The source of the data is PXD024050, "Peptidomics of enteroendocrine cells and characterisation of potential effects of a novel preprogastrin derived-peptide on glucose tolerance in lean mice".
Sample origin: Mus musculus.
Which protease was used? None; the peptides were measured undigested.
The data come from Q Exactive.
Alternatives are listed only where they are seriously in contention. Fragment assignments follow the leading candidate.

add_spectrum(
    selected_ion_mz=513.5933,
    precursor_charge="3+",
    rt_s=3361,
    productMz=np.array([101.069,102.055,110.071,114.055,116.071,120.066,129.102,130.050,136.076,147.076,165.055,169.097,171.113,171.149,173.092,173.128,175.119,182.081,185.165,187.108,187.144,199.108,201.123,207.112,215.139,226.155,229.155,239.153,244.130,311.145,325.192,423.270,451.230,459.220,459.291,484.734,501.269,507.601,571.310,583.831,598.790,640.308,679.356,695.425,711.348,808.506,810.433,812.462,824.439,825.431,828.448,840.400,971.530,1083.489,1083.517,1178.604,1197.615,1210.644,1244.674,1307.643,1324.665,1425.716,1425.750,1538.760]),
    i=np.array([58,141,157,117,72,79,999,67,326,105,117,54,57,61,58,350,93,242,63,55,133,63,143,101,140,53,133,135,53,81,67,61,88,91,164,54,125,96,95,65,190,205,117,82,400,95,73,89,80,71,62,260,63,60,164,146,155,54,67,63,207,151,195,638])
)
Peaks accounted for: 182.08 y1 +Y, 244.13 b2 +KD, 501.27 b4 +EK, 971.53 b8, 679.36 b11^2+ +EEK, 147.08 y2-17^2+, 114.06 b2-17^2+, 507.60 precursor-18^3+, 102.06 Imm-E, 136.08 Imm-Y
Suggested sequence: KDEKITQQEEKY
Est. probability: 90%
Modifications: none
Molecular formula: C66H107N17O25
Calculated mass: 1537.7624 Da
Precursor error: -2.8 ppm
Intensity explained: 16%
Bond coverage: 4 of 11
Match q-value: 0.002
Protein's organism: Mus musculus
Residues whose order the peaks leave open: K1-D2, E3-K4, I5-Q8, E9-K11